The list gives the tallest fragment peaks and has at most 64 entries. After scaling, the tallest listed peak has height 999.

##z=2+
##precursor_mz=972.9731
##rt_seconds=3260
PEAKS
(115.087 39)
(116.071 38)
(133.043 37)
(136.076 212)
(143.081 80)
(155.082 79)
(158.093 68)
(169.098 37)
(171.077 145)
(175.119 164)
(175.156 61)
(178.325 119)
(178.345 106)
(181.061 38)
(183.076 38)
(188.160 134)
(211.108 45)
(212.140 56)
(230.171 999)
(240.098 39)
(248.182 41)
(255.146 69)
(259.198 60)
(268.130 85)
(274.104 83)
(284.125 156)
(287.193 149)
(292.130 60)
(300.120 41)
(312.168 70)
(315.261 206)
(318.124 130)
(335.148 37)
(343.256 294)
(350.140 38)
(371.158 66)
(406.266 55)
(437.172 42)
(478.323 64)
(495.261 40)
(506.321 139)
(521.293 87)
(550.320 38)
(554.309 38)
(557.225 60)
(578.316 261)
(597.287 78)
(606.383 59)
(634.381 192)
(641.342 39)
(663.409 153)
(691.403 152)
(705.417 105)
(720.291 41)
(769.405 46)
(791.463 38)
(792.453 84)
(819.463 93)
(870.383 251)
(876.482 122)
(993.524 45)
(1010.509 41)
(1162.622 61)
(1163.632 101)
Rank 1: (tmt)-LYQASPADSGEYVC(cam)R [99%]
Modified residues: a TMT 6/10/11-plex tag on the N-terminus and carbamidomethylation on C14
Error: +3.4 ppm
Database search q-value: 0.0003
Protein: Basement membrane-specific heparan sulfate proteoglycan core protein (HSPG2, P98160)
Position in protein: 2394-2408
Precursor neutral mass: 1943.932 Da
Assignments:
133.043	Imm-C(cam)
136.076	Imm-Y
158.093	y1-17
175.119	y1
230.171	cleaved tag
274.104	int. ADS
284.125	int. PAD
315.261	a1
318.124	y2-17
335.148	y2
343.256	b1
350.140	int. GEY
371.158	int. SPAD
437.172	int. SGEY
478.323	a2
506.321	b2
557.225	int. PADSGE
597.287	y4
606.383	a3
634.381	b3
705.417	b4
792.453	b5
870.383	y7

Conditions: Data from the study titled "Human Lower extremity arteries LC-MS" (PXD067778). The sample was prepared from Homo sapiens. The study screens proteins in lower extremity arteries from patients with type 2 diabetes and from non-diabetic controls to find therapeutic targets for diabetic vascular complications. Three diabetic and three control artery samples, obtained at amputation, were labelled with a 6-plex TMT and measured together in repeated injections. Proteins were cut into peptides with trypsin. MS2 spectra: HCD, acquired on TripleTOF 5600.